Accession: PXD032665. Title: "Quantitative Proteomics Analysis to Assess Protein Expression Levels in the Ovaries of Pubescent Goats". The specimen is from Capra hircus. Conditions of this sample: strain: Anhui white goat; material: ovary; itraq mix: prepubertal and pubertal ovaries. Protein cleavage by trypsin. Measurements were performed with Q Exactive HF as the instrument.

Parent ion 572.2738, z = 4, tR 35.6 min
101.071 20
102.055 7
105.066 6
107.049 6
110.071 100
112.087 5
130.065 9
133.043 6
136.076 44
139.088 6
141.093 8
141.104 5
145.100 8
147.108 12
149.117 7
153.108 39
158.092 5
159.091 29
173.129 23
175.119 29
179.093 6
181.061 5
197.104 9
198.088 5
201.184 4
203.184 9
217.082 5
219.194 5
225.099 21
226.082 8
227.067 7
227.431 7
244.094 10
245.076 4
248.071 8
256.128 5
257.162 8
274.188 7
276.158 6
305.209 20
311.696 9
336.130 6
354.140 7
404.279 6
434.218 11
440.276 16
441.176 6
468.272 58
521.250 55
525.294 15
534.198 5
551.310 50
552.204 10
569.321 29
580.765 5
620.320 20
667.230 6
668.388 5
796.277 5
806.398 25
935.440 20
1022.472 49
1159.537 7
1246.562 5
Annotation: y1 (175.12), y2 (274.19), y3 (434.22), y4 (521.25), y5 (620.32), y6 (806.40), y7 (935.44), y8 (1022.47), y9 (1159.54), y10 (1246.56), b1 (468.27), b2 (569.32), b3 (668.39), y1-NH3 (158.09), y2-NH3 (257.16), b2-H2O (551.31), a1 (440.28), int SH-CO (197.10), int ES (217.08), int SH (225.10), int DE-H2O (227.07), int QD (244.09), int DE (245.08), int SC[Carbamidomethyl] (248.07), int ESH-H2O (336.13), int ESH (354.14), int ESHS (441.18), imm(Q) (101.07), imm(E) (102.06), imm(H) (110.07), imm(R-NH3) (112.09), imm(C(cam)) (133.04), imm(Y) (136.08), imm(W) (159.09)
Best match: [iTRAQ8plex]-YTVQDESHSEWVSC[Carbamidomethyl]VR (near certain, 99%)
Calculated monoisotopic mass: 2285.0689 Da | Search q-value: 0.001 | Observed mass: 2285.066 Da | Order taken from the database: Q4-E6